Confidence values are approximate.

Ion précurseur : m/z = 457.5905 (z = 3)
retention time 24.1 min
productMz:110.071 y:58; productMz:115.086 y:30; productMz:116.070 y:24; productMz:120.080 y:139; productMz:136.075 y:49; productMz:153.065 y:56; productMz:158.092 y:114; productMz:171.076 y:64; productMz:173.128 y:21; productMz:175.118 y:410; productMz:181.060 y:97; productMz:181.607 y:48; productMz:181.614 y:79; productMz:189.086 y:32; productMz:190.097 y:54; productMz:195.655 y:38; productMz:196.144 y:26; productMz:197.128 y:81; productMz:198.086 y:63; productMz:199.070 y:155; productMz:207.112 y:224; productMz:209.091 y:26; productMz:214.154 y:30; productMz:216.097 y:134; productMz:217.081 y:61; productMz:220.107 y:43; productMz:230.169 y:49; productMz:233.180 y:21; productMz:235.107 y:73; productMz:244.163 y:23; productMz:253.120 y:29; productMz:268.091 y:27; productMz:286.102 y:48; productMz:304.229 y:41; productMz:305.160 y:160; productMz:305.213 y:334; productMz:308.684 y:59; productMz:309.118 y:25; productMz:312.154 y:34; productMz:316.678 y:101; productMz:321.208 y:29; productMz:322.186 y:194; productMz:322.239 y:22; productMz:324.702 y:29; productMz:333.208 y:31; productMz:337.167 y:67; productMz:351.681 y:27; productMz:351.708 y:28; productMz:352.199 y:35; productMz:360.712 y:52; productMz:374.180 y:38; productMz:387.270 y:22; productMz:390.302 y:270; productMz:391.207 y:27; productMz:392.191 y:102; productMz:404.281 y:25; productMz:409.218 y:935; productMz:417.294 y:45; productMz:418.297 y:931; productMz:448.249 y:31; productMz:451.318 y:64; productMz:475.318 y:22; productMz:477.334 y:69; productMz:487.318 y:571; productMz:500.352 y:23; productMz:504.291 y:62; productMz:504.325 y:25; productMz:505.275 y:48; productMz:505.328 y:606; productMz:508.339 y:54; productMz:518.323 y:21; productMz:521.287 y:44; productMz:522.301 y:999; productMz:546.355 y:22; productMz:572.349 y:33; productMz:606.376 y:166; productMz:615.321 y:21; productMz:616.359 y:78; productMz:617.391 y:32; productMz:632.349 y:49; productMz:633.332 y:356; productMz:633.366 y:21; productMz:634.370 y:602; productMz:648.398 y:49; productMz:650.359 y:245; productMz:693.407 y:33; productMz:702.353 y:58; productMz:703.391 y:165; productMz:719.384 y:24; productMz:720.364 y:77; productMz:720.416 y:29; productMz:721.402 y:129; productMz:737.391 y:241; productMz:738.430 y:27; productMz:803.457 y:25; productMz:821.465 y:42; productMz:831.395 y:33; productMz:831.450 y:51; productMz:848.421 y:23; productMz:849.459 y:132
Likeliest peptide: (tmtpro)-LSESQLSFR
Certainty: 0.99
Runners-up: none found
Elemental formula: C54[13C]7H100N14[15N]2O19; Backbone bonds with an ion: 8 of 8; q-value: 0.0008; Source protein: RNA-binding protein 14 (RBM14, Q96PK6); Species: Homo sapiens; Precursor neutral mass: 1369.750 Da
Fragment annotation:
120.080 → immonium F
158.092 → y1-NH3
175.118 → y1
189.086 → internal SE-CO
198.086 → internal SQ-H2O
199.070 → internal SE-H2O
207.112 → internal SF-CO
216.097 → internal SQ
217.081 → internal SE
235.107 → internal SF
305.160 → y2-NH3
305.213 → cleaved tag
316.678 → y5-H2O^2
322.186 → y2
390.302 → a1
391.207 → y3-H2O
392.191 → y3-NH3
409.218 → y3
418.297 → b1
477.334 → a2
487.318 → b2-H2O
504.291 → y4-H2O
505.275 → y4-NH3
505.328 → b2
522.301 → y4
606.376 → a3
616.359 → b3-H2O
632.349 → y5-H2O
633.332 → y5-NH3
634.370 → b3
650.359 → y5
693.407 → a4
703.391 → b4-H2O
719.384 → y6-H2O
720.364 → y6-NH3
721.402 → b4
737.391 → y6
821.465 → a5
831.450 → b5-H2O
848.421 → y7-H2O
849.459 → b5

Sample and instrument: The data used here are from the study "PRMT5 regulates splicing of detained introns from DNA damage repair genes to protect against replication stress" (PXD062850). Biological source: Homo sapiens. Protein digestion was performed with trypsin. Spectra were acquired by HCD fragmentation; the instrument was Orbitrap Eclipse.